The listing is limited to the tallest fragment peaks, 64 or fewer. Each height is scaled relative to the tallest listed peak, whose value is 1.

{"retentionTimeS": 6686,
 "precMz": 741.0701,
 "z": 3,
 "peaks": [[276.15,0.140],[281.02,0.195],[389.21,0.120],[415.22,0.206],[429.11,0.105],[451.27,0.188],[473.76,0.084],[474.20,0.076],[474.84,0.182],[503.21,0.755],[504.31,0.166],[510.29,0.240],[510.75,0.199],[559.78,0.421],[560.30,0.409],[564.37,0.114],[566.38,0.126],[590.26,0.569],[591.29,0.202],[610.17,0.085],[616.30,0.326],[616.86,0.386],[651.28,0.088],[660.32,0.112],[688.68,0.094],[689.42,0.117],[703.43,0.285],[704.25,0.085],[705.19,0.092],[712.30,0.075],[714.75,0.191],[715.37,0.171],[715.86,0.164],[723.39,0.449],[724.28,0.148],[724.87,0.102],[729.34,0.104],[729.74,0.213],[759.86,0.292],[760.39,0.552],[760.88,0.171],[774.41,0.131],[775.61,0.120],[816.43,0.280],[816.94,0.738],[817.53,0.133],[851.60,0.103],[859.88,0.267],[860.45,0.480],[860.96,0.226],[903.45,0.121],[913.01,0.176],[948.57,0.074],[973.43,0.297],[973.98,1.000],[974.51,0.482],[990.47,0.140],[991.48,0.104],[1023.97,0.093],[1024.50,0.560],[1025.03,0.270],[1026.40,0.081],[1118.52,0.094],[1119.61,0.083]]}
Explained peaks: y2 +TR = 276.15, y3 +I = 389.21, y4 +N = 503.21, y5 +S = 590.26, y6 +L = 703.43, y7 +A = 774.41, y8 +E = 903.45, y9 +S = 990.47, b7 = 948.57, b9 +AV = 1118.52, b9++ = 559.78, b10++ +L = 616.30, b13++ +SEA = 759.86, b14++ +L = 816.94, b15++ +S = 860.45, b17++ +NI = 973.98, b18++ +T = 1024.50, y4 M+1 = 504.31, y5 M+1 = 591.29, y6 M+1 = 704.25, y9 M+1 = 991.48, b9 M+1 = 1119.61
Best hit: [TMTpro]-ATADDAVAVLSEALSNITR
How sure: very high
Modified residues: a TMTpro tag on the N-terminus
Formula: C88[13C]7H162N24[15N]2O34
Calculated mass: 2220.1922 Da
Precursor error: -1.7 ppm
Matched intensity: 46%
Cleavages seen: 11 of 18
Observed mass: 2220.188 Da
Cleavage: one end was not made by the enzyme
Order taken from the database: A1-V7, A8-V9

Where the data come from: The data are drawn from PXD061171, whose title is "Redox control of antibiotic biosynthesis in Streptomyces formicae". Sample origin: Streptomyces formicae. Sample conditions: material: whole-cell biomass; medium: SFM agar; time: 5 days growth. The protease here was trypsin. Mass spectrometer: Orbitrap Eclipse. Fragmentation method: CID. Fragment m/z values are accurate only to about 0.5.